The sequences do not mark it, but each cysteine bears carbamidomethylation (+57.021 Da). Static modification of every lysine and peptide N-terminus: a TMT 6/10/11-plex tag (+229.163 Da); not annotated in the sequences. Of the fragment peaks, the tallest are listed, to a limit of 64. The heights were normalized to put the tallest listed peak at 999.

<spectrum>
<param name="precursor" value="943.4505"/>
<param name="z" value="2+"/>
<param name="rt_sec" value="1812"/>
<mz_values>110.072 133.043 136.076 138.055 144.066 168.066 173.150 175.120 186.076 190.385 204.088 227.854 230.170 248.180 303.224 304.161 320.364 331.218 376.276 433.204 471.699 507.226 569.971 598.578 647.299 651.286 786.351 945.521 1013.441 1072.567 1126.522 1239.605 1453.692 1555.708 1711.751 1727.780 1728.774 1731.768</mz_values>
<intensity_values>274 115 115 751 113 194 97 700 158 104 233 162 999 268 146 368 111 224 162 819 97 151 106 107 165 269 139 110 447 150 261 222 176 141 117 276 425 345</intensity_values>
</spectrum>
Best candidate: TCCYQALLVDEER (very strong)
Chemical formula: C76[13C]4H129N20[15N]O27S2
Theoretical neutral mass: 1884.8913 Da
Share of listed intensity explained: 54%
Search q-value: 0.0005
Protein: Semaphorin-3B (SEMA3B, Q13214)
Protein positions: 52-64
Residues whose order the peaks leave open: Q5-A6, V9-D10
Peak assignments:
- 133.043: C(cam) immonium
- 136.076: Y immonium
- 175.120: y1
- 230.170: tag ion
- 303.224: a1
- 304.161: y2
- 331.218: b1
- 433.204: y3
- 647.299: y5
- 651.286: b3
- 1013.441: b6
- 1072.567: y9
- 1126.522: b7
- 1239.605: b8
- 1453.692: b10
- 1555.708: y12

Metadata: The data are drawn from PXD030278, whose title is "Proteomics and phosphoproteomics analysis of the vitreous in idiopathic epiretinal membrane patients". The material is from Homo sapiens. The sample: material: vitreous humor. Enzyme: trypsin. Recorded with HCD fragmentation (instrument: Orbitrap Exploris 480).